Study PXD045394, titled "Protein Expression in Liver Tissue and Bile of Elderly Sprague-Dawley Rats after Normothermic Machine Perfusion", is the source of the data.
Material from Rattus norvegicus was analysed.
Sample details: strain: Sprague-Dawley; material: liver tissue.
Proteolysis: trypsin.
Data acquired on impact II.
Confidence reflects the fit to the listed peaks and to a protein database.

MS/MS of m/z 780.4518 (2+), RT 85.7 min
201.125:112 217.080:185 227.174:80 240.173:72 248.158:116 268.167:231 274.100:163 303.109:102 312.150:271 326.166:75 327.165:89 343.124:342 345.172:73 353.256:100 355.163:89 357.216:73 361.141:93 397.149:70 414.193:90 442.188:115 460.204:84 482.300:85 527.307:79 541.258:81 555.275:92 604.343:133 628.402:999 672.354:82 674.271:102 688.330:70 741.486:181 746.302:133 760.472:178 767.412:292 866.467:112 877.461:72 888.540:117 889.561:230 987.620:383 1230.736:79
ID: ISESGVVFLPGLLTK
Certainty: 0.99
Formula: C73H122N16O21
Theoretical neutral mass: 1558.8970 Da
Precursor error: -5.1 ppm
Matched intensity: 46%
Cleavages seen: 7 of 14
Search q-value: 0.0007
From protein: Liver carboxylesterase 1F (Ces1f, Q64573)
Precursor neutral mass: 1558.889 Da
Peptide ends: one end was not made by the enzyme
Residues the ladder does not order: I1-S2, S4-V6, P10-L13, T14-K15
Identified fragments:
201.125 112 b2+
217.080 185 n/a
227.174 80 n/a
240.173 72 n/a
248.158 116 y2+
268.167 231 internal LPG
274.100 163 internal ESG
303.109 102 n/a
312.150 271 b3-H2O+
326.166 75 n/a
327.165 89 n/a
343.124 342 n/a
345.172 73 n/a
353.256 100 n/a
355.163 89 n/a
357.216 73 n/a
361.141 93 n/a
397.149 70 n/a
414.193 90 n/a
442.188 115 n/a
460.204 84 n/a
482.300 85 n/a
527.307 79 n/a
541.258 81 n/a
555.275 92 b6-H2O+
604.343 133 n/a
628.402 999 y6+
672.354 82 b7+
674.271 102 n/a
688.330 70 n/a
741.486 181 y7+
746.302 133 n/a
760.472 178 n/a
767.412 292 n/a
866.467 112 n/a
877.461 72 n/a
888.540 117 y8+
889.561 230 n/a
987.620 383 y9+
1230.736 79 y12+